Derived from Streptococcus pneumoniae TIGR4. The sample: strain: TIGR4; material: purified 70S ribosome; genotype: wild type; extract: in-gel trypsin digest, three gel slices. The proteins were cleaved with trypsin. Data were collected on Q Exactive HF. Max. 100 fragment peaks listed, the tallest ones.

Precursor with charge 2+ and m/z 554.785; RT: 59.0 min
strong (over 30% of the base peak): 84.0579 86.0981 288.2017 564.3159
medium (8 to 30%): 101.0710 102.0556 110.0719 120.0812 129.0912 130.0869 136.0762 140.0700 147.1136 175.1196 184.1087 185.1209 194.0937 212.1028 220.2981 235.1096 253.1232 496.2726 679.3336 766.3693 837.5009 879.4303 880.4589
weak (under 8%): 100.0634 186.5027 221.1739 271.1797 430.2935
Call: QTLSDFEIR (confident, 99%)
Mods: none
Chemical formula: C48H77N13O17
Share of listed intensity explained: 52%
Protein: ABC transporter, ATP-binding protein (SP_0636, A0A0H2UP49)
Protein positions: 301-309
Organism: Streptococcus pneumoniae
Fragment annotation:
* 86.0981 = immonium L/I
* 101.0710 = a1+
* 102.0556 = immonium E
* 120.0812 = immonium F
* 175.1196 = y1+
* 212.1028 = b2-H2O+
* 271.1797 = y2-NH3+
* 288.2017 = y2+
* 564.3159 = y4+
* 679.3336 = y5+
* 766.3693 = y6+